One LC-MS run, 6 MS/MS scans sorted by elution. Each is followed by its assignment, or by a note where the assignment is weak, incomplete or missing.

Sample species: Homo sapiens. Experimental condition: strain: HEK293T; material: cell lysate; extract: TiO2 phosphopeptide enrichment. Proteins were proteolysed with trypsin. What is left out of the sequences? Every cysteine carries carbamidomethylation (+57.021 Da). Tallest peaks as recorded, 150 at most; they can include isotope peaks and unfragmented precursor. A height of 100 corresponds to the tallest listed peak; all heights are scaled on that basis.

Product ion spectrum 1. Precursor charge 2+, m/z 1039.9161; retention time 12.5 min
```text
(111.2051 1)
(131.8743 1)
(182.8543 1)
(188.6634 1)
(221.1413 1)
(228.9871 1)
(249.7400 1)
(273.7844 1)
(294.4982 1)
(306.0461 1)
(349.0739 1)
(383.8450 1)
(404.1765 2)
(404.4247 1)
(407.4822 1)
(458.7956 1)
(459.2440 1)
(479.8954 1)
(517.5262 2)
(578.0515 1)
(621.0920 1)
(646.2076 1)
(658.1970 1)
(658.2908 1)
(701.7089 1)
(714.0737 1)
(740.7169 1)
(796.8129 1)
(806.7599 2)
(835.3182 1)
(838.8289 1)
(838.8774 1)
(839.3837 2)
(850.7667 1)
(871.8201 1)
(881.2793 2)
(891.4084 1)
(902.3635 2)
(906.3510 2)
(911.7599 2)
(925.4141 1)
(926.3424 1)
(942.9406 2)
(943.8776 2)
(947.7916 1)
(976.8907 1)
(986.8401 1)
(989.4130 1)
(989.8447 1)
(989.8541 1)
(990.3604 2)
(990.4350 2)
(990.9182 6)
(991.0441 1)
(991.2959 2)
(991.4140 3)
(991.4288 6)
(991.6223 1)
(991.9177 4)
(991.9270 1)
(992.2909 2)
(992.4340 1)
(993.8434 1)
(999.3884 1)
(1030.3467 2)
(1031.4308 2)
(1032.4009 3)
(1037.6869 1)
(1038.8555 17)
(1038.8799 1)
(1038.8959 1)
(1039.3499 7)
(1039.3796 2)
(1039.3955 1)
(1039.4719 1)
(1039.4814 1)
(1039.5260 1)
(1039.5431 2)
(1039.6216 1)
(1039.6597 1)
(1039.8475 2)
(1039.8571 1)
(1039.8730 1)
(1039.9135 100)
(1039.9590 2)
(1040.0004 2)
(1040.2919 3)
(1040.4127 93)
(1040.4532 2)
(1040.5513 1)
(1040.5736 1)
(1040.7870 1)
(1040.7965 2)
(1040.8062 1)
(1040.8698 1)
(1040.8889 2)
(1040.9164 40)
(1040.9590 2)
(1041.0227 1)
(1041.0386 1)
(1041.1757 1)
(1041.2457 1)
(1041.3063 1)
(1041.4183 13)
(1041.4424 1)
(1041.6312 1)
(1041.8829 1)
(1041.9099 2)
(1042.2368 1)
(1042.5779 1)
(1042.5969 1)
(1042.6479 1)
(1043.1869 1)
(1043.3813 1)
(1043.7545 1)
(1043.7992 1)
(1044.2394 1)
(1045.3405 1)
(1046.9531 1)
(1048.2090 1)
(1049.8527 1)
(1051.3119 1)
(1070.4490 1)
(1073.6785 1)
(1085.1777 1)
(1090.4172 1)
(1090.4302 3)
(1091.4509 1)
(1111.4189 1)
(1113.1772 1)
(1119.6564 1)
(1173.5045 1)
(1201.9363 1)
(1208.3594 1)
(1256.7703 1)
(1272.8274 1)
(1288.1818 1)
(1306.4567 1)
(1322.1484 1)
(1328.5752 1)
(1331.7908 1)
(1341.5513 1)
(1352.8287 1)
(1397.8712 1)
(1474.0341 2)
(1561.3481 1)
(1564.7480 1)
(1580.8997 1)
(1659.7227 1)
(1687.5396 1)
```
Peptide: S(+79.97)QIRS(+79.97)RTPSASNDDQQE (40%); S(+79.97)QIRSRT(+79.97)PSASNDDQQE (30%); S(+79.97)QIRSRTPS(+79.97)ASNDDQQE (10%); SQIRS(+79.97)RT(+79.97)PSASNDDQQE (5%); another sequence or form (15%)
The peaks do not settle the modification site.
Measured neutral mass: 2077.818 Da
Fragment annotation, assuming the first: 990.9182 is precursor-H3PO4^2+, 991.9177 is precursor-H3PO4^2+ M+2, 991.4140 is precursor-H3PO4^2+ M+1, 1090.4302 is y10, 404.1765 is y3, 902.3635 is b15^2+, 906.3510 is y8, 1173.5045 is b9, 835.3182 is y7, 989.4130 is b7, 891.4084 is b7-H3PO4

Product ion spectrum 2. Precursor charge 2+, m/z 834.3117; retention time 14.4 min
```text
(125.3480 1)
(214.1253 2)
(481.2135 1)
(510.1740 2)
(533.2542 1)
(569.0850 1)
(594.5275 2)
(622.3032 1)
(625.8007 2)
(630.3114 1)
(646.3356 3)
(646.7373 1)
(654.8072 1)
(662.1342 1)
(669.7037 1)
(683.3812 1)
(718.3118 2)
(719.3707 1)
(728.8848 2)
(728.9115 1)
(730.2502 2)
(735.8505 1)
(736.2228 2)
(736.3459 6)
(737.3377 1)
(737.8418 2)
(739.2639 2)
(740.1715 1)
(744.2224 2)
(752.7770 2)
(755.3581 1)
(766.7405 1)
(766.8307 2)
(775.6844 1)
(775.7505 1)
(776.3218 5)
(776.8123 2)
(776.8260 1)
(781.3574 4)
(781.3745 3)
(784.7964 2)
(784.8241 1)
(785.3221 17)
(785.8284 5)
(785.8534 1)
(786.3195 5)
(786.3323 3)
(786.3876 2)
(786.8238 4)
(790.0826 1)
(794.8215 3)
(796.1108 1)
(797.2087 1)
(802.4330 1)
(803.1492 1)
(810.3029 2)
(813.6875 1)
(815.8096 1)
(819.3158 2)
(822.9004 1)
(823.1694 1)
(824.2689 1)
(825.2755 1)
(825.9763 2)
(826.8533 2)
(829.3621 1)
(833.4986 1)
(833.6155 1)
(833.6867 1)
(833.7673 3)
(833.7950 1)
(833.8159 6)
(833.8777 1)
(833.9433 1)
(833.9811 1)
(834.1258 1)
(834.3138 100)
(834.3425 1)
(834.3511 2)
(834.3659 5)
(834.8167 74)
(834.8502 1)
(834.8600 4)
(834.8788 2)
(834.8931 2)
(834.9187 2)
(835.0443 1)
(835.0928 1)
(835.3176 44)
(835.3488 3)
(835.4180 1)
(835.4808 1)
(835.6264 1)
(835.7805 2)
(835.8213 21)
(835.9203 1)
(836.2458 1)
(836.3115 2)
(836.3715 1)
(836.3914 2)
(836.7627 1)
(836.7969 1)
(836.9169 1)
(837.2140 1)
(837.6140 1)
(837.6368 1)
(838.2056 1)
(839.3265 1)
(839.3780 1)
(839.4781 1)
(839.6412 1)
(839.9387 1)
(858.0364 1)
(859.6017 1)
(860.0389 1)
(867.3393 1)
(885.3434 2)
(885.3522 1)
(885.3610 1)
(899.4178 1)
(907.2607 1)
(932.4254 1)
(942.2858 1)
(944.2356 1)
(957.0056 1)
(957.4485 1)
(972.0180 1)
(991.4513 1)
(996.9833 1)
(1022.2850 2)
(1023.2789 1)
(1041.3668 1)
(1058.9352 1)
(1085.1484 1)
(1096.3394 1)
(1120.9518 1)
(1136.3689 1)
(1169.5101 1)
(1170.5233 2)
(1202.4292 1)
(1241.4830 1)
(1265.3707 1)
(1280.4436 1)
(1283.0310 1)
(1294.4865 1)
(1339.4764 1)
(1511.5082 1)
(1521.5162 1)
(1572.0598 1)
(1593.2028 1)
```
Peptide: RGDT(+79.97)S(+79.97)TEDIQEEK (90%); RGDT(+79.97)ST(+79.97)EDIQEEK (5%)
The peaks do not settle the modification site.
Calculated monoisotopic mass: 1666.6125 Da
Backbone bonds with an ion: 9 of 12
Measured neutral mass: 1666.609 Da
Fragment annotation, assuming the first: 834.3138 is precursor^2+, 785.3221 is precursor-H3PO4^2+, 785.8284 is precursor-H3PO4^2+ M+1, 786.3323 is precursor-H3PO4^2+ M+2, 646.3356 is y5, 1022.2850 is b8, 510.1740 is b4, 214.1253 is b2, 1521.5162 is b12, 991.4513 is y8, 533.2542 is y4, 1294.4865 is b11-H3PO4, 1339.4764 is y10, 1511.5082 is y12, 1241.4830 is y10-H3PO4, 907.2607 is b7

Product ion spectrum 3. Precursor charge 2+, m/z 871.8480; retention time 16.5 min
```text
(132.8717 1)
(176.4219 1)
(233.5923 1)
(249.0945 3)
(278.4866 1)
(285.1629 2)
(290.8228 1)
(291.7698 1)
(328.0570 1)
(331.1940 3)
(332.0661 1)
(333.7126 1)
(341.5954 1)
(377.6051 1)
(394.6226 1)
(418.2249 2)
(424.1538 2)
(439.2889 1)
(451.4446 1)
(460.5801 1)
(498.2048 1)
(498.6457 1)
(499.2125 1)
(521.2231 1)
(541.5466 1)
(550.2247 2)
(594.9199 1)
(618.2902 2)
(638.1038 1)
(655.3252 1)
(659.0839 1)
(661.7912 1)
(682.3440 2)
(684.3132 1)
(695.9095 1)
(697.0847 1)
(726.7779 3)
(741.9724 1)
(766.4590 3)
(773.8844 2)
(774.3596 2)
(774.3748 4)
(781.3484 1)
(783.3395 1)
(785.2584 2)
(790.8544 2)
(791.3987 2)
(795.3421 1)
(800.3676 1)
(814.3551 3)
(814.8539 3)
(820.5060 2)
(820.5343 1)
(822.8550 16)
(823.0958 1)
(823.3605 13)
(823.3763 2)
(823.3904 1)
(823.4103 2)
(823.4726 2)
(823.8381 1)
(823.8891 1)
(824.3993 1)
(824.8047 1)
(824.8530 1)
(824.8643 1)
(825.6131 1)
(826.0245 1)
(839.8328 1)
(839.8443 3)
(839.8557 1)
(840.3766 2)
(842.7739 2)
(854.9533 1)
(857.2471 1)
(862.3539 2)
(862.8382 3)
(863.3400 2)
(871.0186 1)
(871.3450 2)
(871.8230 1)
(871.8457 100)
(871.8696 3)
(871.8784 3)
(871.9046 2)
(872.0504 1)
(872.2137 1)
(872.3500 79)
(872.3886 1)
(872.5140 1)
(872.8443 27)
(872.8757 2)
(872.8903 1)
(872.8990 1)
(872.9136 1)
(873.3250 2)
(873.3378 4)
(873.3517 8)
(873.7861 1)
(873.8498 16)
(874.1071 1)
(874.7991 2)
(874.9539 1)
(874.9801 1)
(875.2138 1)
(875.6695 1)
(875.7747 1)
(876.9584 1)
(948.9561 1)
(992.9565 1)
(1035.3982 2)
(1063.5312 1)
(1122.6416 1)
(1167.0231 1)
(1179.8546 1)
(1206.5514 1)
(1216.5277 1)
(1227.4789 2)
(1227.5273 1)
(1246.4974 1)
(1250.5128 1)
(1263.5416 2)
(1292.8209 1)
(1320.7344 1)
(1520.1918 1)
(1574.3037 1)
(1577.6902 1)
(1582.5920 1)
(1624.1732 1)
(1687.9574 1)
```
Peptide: FM(+15.99)EQSRS(+79.97)PS(+79.97)VSPSK (80%); another sequence or form (20%)
Measured neutral mass: 1741.681 Da
Fragment annotation: 871.8457 is precursor^2+, 822.8550 is precursor-H3PO4^2+, 823.3605 is precursor-H3PO4^2+ M+1, 862.8382 is precursor-H2O^2+, 839.8443 is precursor-CH4SO^2+, 331.1940 is y3, 424.1538 is b3, 418.2249 is y4, 863.3400 is precursor-H2O^2+ M+1, 1227.4789 is b10-H3PO4, 795.3421 is b6, 781.3484 is y7

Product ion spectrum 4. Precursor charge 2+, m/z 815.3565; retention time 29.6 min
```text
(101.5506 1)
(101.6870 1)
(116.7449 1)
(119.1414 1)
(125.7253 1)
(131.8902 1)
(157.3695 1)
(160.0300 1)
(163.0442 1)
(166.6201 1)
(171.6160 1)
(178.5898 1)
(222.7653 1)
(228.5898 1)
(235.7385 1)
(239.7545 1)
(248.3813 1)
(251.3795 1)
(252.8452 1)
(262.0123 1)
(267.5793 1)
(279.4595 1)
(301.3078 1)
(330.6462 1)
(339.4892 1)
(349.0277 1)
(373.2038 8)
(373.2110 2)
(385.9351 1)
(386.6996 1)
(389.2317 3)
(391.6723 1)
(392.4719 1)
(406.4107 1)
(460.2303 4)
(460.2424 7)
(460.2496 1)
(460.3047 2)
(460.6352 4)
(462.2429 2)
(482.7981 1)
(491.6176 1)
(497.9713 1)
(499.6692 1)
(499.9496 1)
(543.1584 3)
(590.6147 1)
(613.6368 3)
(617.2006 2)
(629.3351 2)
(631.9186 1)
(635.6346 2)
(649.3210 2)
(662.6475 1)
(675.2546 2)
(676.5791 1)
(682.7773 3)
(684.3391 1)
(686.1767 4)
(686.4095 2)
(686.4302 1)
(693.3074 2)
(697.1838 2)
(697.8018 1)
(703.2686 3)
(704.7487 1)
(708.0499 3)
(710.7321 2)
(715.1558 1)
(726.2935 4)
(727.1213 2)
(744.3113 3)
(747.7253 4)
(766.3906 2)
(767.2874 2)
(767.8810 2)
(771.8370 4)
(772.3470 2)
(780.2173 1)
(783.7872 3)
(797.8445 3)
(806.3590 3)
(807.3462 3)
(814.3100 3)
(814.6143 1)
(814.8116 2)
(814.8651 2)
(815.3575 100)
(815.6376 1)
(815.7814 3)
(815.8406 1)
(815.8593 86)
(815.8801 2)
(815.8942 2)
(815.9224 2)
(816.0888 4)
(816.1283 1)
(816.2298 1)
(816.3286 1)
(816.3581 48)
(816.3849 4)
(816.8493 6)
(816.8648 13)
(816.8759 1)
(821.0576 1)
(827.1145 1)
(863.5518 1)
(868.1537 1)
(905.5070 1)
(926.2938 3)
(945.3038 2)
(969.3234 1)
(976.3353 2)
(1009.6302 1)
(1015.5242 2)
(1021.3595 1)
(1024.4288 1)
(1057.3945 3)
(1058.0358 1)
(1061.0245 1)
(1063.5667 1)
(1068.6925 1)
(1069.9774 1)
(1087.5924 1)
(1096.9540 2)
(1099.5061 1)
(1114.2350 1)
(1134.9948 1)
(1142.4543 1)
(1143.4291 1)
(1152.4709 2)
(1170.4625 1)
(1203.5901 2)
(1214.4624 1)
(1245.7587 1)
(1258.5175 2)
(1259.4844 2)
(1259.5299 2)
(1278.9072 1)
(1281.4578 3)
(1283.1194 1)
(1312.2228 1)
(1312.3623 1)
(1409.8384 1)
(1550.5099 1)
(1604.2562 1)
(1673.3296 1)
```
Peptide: SPY(+79.97)DGNETLLSPEK (85%); another sequence or form (15%)
Calculated monoisotopic mass: 1628.6971 Da
Backbone bonds with an ion: 6 of 13
Measured neutral mass: 1628.698 Da
Fragment annotation: 815.3575 is precursor^2+, 460.2424 is y4, 771.8370 is y13^2+, 926.2938 is b8-H2O, 1057.3945 is b9, 806.3590 is precursor-H2O^2+, 543.1584 is b4, 373.2110 is y3, 1152.4709 is b10-H2O, 697.1838 is b6-NH3, 686.4095 is y6, 1170.4625 is b10

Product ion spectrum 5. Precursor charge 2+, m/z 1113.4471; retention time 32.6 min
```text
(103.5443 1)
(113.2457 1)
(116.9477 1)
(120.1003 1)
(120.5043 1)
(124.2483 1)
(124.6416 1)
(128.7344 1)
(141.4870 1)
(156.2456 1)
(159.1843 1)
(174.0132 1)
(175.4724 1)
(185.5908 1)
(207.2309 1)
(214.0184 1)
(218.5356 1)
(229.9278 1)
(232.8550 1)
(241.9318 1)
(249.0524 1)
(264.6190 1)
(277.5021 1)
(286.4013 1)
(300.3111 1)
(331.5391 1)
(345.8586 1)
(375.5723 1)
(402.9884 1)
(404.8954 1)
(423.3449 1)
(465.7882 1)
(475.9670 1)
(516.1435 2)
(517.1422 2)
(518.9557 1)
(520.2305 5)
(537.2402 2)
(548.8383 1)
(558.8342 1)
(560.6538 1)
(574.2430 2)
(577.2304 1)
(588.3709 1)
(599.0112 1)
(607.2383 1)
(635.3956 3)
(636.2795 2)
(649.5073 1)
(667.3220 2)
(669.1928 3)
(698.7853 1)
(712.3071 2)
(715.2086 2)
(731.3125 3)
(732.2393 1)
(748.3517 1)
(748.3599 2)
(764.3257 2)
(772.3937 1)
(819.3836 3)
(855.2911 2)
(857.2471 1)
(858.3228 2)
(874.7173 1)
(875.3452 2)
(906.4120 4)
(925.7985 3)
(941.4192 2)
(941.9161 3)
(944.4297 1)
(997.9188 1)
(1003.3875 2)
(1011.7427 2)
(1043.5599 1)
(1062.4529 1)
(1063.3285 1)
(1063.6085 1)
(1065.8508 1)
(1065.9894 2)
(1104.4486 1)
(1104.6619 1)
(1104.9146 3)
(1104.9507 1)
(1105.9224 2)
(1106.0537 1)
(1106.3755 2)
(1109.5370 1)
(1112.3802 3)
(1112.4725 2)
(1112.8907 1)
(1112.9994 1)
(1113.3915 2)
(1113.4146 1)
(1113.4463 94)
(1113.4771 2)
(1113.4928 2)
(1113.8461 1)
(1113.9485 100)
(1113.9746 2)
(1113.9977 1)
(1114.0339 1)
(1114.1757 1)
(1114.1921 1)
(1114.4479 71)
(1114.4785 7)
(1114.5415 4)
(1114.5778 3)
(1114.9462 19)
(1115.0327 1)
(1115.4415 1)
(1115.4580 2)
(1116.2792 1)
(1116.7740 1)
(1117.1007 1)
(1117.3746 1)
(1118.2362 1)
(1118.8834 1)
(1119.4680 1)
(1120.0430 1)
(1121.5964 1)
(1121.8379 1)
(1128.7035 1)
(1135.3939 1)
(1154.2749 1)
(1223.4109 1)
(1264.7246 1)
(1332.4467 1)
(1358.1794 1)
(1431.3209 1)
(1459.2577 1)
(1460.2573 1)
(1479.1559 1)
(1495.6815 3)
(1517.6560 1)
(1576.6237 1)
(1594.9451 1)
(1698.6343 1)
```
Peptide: TY(+79.97)GNTDGPETGFSAIDTDER (75%); TYGNTDGPET(+79.97)GFSAIDTDER (5%); T(+79.97)YGNTDGPETGFSAIDTDER (5%); another sequence or form (15%)
The peaks do not settle the modification site.
Measured neutral mass: 2224.880 Da
Fragment annotation, assuming the first: 1113.4463 is precursor^2+, 520.2305 is y4, 906.4120 is y8, 1104.9146 is precursor-NH3^2+, 819.3836 is y7, 731.3125 is y6-NH3, 941.9161 is y18^2+ M+1, 715.2086 is b6-NH3, 516.1435 is b4, 941.4192 is y18^2+, 1104.9507 is precursor-H2O^2+ M+1, 748.3517 is y6, 1104.4486 is precursor-H2O^2+

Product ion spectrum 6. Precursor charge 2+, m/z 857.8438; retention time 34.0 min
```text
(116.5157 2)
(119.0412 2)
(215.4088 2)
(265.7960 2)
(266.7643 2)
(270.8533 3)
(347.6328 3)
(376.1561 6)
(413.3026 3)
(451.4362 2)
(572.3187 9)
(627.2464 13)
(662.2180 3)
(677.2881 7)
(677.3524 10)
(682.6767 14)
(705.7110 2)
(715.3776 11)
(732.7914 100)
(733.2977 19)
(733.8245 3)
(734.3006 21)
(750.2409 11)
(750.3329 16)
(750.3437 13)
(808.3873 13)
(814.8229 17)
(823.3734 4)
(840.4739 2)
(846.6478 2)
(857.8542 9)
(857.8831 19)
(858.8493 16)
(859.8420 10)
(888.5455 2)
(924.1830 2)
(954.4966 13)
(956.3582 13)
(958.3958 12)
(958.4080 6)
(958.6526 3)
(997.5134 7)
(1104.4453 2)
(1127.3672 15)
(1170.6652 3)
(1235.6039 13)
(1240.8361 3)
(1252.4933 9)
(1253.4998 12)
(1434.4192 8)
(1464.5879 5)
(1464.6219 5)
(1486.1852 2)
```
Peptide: SYPDYMY(+79.97)GSPGELR (85%); another sequence or form (15%)
Calculated monoisotopic mass: 1713.6746 Da
Backbone bonds with an ion: 4 of 13
Measured neutral mass: 1713.673 Da
Fragment annotation: 732.7914 is y12^2+, 733.2977 is y12^2+ M+1, 1253.4998 is y10 M+1, 715.3776 is y7, 1252.4933 is y10, 958.4080 is y8, 1464.5879 is y12